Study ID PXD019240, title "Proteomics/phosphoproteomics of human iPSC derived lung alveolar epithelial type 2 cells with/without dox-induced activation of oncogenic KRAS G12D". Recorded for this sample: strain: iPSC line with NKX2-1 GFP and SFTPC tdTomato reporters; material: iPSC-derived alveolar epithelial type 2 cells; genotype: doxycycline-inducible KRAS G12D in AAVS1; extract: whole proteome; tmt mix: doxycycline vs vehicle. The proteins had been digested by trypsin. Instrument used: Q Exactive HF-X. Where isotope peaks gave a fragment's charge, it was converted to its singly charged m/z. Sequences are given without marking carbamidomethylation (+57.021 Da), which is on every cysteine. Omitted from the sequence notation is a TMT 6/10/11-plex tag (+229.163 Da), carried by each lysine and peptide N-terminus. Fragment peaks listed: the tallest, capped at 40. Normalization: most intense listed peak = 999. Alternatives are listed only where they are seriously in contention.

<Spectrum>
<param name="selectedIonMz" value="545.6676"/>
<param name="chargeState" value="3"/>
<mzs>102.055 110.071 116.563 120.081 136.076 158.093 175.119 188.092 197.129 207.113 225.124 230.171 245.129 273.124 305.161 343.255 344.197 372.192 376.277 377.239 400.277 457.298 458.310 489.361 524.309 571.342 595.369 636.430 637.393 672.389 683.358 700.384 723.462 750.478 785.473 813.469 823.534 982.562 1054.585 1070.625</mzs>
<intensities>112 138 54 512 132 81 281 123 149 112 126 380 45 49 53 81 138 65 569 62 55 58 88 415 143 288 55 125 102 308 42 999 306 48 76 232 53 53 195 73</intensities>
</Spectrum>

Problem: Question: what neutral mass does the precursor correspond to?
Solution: 1633.981 Da = 3 × (m/z − 1.00728).

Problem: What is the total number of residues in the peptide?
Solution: 11 residues.

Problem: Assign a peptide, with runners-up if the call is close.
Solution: LGGNEIVSFLK (confidence 99%)

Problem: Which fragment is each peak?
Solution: 102.055: immonium E | 120.081: immonium F | 230.171: tag ion | 343.255: b1 | 376.277: y1 | 400.277: b2 | 457.298: b3 | 489.361: y2 | 571.342: b4 | 636.430: y3 | 672.389: a5 | 683.358: b5-NH3 | 700.384: b5 | 723.462: y4 | 785.473: a6 | 813.469: b6

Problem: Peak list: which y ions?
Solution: y1, y2, y3 and y4.

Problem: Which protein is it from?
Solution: Dolichol-phosphate mannosyltransferase subunit 1 (DPM1, O60762), residues 241 to 251.

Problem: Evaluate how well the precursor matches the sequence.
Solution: The m/z should be 545.6676 in theory, so the error is +0.1 ppm.